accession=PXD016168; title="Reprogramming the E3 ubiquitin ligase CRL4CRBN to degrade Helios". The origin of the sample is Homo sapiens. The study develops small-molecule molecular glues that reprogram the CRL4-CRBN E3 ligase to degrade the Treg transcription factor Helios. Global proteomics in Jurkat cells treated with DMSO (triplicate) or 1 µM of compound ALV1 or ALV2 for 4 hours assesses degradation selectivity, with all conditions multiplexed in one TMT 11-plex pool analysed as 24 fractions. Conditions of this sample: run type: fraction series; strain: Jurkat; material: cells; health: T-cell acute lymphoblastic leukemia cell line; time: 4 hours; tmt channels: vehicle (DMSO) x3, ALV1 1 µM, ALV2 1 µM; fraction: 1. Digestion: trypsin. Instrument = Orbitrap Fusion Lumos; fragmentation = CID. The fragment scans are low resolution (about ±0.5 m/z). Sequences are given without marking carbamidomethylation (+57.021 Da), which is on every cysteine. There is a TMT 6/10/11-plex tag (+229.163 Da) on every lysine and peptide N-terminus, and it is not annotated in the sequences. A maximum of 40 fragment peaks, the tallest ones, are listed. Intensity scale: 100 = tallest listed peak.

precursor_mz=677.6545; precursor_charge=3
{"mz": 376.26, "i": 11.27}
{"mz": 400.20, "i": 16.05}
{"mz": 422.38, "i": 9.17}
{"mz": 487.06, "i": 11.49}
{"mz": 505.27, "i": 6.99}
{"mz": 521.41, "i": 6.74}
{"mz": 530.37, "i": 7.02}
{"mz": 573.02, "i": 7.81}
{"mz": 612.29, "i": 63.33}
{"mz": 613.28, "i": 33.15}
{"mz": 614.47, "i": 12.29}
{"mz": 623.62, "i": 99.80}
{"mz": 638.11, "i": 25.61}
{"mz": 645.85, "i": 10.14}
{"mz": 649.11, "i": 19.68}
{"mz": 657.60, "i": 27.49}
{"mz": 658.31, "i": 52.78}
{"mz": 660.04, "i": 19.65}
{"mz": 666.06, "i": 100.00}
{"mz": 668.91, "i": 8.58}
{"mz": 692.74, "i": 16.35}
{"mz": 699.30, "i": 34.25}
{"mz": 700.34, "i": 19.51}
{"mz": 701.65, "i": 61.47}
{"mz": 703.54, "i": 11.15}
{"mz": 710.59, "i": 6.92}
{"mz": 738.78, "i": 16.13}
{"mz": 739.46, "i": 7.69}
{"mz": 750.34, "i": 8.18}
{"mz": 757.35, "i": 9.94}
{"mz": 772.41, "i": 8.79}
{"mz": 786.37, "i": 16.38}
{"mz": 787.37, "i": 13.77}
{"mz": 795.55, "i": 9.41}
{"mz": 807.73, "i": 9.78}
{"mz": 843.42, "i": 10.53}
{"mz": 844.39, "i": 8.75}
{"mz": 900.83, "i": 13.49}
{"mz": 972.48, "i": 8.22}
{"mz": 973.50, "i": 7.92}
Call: GEELGGAEGDTSSPDPAGR (probable, 90%)
Modifications: only the fixed ones
Precursor error: +1.2 ppm
Share of listed intensity explained: 47%
Bonds covered: 9 of 18
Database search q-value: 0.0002
Protein match: Capping protein, Arp2/3 and myosin-I linker protein 2 (CARMIL2, Q6F5E8)
Position in protein: 1145-1163
Protein's organism: Homo sapiens
Measured neutral mass: 2029.942 Da
Interpreted peaks:
mz,ion
400.20,y4
422.38,b7(2+)
521.41,y11-H2O(2+)
530.37,y11(2+)
573.02,b10(2+)
612.29,y6
613.28,y6 isotope
623.62,b11(2+)
658.31,b4
699.30,y7
700.34,y7 isotope
710.59,b13(2+)
772.41,b6
786.37,y8
843.42,b7
972.48,b8